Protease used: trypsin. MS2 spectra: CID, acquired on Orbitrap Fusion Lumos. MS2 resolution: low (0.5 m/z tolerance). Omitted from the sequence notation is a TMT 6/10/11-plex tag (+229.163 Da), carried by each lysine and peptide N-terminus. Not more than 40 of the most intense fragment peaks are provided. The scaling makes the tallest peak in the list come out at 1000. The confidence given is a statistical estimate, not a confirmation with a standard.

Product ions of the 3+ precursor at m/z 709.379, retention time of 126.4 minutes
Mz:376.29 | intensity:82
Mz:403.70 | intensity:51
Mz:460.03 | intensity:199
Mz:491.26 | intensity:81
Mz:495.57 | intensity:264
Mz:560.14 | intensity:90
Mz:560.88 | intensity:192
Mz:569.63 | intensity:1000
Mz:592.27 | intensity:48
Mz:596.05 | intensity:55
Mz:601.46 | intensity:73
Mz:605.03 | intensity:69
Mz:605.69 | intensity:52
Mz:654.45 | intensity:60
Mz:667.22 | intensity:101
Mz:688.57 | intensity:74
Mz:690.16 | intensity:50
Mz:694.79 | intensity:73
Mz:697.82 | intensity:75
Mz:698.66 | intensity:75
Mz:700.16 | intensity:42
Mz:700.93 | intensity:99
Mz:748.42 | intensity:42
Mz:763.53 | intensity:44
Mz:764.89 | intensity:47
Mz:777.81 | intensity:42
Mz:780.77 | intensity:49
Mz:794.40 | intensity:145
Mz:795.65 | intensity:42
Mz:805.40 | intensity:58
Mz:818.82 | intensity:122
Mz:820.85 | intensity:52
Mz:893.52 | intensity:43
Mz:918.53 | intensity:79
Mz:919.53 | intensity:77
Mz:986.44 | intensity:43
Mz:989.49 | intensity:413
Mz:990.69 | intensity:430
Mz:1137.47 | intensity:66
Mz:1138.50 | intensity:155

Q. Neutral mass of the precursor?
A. The expression (m/z − 1.00728) × 3 evaluates to 2125.115 Da.

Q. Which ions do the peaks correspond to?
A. 376.29 (y1 +K), 491.26 (y2 +D), 592.27 (y3 +T), 794.40 (y5 +SD), 893.52 (y6 +V), 1137.47 (y8 +PM(+15.99)), 569.63 (y8²⁺), 605.03 (y9²⁺ +A), 763.53 (y12²⁺ +FGL), 601.46 (b4), 748.42 (b5 +F), 805.40 (b6 +G), 918.53 (b7 +L), 460.03 (b7²⁺), 989.49 (b8 +A), 495.57 (b8²⁺), 667.22 (b11²⁺ +PM(+15.99)V), 818.82 (b14²⁺ +SDT)

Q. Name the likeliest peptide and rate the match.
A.
#1 GNSIFGLAPM(+15.99)VSDTDK (0.99)

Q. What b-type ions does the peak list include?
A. b4, b5, b6, b7, b8, b11 and b14.

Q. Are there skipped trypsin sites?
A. No site was missed.